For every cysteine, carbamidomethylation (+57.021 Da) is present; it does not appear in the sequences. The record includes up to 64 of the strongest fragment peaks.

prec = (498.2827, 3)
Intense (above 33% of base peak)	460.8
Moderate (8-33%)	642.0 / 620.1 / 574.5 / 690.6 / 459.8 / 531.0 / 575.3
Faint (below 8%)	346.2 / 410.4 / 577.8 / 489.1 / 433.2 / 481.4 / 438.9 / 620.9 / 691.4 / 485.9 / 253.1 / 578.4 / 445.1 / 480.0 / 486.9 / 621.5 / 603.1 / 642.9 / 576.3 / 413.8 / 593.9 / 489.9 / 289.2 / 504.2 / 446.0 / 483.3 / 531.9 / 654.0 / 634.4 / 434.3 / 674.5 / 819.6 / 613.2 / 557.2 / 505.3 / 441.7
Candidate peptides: {"RIPGAPNLVAASGGGR": 0.90}
Precursor error: -0.5 ppm
Bond coverage: 5 of 15
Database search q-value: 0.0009
Protein match: Uncharacterized protein (CHLRE_17g712300v5, A0A2K3CPR2)
Position in protein: 447-462
Organism: Chlamydomonas reinhardtii
Fragment ions: 574.5 is b12++ | 459.8 is b9++ | 531.0 is b11++ | 346.2 is y4+ | 410.4 is b8++ | 433.2 is y5+ | 603.1 is b13++ | 434.3 is y5+ M+1

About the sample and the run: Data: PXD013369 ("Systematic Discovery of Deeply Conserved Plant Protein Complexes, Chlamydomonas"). The specimen is from Chlamydomonas reinhardtii. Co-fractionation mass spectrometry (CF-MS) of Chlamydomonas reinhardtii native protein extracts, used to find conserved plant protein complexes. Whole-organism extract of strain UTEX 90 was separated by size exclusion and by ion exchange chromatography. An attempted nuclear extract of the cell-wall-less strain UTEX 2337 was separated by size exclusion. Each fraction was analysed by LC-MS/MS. Experimental condition: run type: fraction series; strain: UTEX 2337 (cell wall-less); material: whole cells; extract: nuclear extract (CelLytic PN kit); method: size exclusion fractionation (BioSep-SEC-s4000), Orbitrap Fusion; fraction: 27. Proteins were subjected to digestion with trypsin. Expect fragment mass errors of up to 0.5 m/z.